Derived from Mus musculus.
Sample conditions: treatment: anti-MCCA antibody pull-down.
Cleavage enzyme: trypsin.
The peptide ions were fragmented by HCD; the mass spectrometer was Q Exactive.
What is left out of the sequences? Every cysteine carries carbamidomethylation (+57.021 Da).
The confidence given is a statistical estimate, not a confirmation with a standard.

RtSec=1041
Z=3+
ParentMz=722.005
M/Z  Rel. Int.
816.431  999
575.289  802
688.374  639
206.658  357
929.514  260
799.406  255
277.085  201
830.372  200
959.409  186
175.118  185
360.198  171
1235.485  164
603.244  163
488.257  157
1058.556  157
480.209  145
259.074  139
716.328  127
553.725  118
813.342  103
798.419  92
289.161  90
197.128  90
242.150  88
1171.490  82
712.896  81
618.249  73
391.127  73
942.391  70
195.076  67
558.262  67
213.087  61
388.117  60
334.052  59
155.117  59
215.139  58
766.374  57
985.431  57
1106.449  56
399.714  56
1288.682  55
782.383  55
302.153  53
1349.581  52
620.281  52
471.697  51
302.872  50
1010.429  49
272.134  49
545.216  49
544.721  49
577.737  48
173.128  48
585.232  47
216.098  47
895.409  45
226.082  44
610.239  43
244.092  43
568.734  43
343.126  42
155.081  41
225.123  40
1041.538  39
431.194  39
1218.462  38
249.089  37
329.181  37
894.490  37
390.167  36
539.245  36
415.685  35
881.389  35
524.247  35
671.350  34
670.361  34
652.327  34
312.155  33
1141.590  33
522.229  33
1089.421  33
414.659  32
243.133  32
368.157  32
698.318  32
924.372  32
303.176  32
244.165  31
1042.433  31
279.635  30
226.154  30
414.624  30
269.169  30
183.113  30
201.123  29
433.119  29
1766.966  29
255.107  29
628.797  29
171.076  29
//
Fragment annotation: 173.128 = internal LS-CO; 175.118 = y1+; 183.113 = internal LS-H2O; 201.123 = internal LS; 215.139 = internal EI-CO; 216.098 = b3++; 225.123 = internal EI-H2O; 226.082 = internal NE-H2O; 242.150 = internal IQ; 243.133 = internal EI; 244.092 = internal NE; 249.089 = internal EM[Oxidation]-CO; 259.074 = internal EM[Oxidation]-H2O; 272.134 = y2-NH3+; 277.085 = internal EM[Oxidation]; 279.635 = y5-NH3++; 289.161 = y2+; 302.153 = b2+; 329.181 = internal QLS; 360.198 = y3+; 390.167 = internal M[Oxidation]EI; 391.127 = internal NEM[Oxidation]; 399.714 = y7-H2O++; 415.685 = b7++; 431.194 = b3+; 471.697 = b8-NH3++; 480.209 = b8++; 488.257 = y4+; 544.721 = b9-H2O++; 545.216 = b9-NH3++; 553.725 = b9++; 558.262 = y5-NH3+; 575.289 = y5+; 585.232 = b5-H2O+; 603.244 = b5+; 618.249 = b10++; 670.361 = y6-H2O+; 671.350 = y6-NH3+; 688.374 = y6+; 698.318 = b6-H2O+; 716.328 = b6+; 798.419 = y7-H2O+; 799.406 = y7-NH3+; 813.342 = b7-NH3+; 816.431 = y7+; 830.372 = b7+; 929.514 = y8+; 942.391 = b8-NH3+; 959.409 = b8+; 1041.538 = y9-NH3+; 1058.556 = y9+; 1089.421 = b9-NH3+; 1106.449 = b9+; 1141.590 = y10-CH4SO+; 1171.490 = b10-CH4SO+; 1218.462 = b10-NH3+; 1235.485 = b10+
Sequence: [Acetyl]-KMEGDLNEM[Oxidation]EIQLSQANR (confidence 85%); else other (confidence 15%)
Elemental formula: C87H146N26O34S2 | Theoretical neutral mass: 2162.9936 Da | Cleavages seen: 15 of 17 | Measured neutral mass: 2162.993 Da | Order not fixed by the main ion series: K1-M2, G4-D5